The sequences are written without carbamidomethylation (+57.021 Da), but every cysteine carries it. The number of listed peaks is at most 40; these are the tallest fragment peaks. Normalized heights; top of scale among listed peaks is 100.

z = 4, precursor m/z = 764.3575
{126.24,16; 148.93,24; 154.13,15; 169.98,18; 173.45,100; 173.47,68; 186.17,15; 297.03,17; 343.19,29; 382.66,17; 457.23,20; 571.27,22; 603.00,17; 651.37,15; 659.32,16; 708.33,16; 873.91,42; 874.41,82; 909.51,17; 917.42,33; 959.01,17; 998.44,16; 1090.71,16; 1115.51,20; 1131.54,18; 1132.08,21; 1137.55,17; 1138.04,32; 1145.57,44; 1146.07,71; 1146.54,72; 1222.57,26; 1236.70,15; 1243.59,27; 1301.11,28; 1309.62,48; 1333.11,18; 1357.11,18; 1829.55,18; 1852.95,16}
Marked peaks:
- c13, 1309.62
- z14^2+, 873.91
- z15^2+, 917.42
- z3, 343.19
- c12, 1222.57
- z5, 571.27
- z4, 457.23
- c24^2+, 1357.11
- z6, 708.33
- z11^2+, 659.32
Top candidate: DFISFGSGEPPASEYHSFVLYHNNSPR
Estimated probability: 90%
Alternative assignments: none
Modified residues: none
Theoretical neutral mass: 3053.3944 Da
Precursor error: +2.1 ppm
Share of listed intensity explained: 23%
Organism: Mus musculus
Order not fixed by the main ion series: D1-A12, E14-H16, S17-Y21, S25-R27

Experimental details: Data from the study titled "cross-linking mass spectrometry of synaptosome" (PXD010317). Origin (species): Mus musculus. Sample details: run type: fraction series; strain: C57BL/6; material: cerebellum; extract: synaptosome fraction; treatment: DSSO cross-linking; fraction: SCX fraction 17. The peptides result from digestion with trypsin. MS instrument: LTQ Orbitrap Elite | fragmentation: ETD.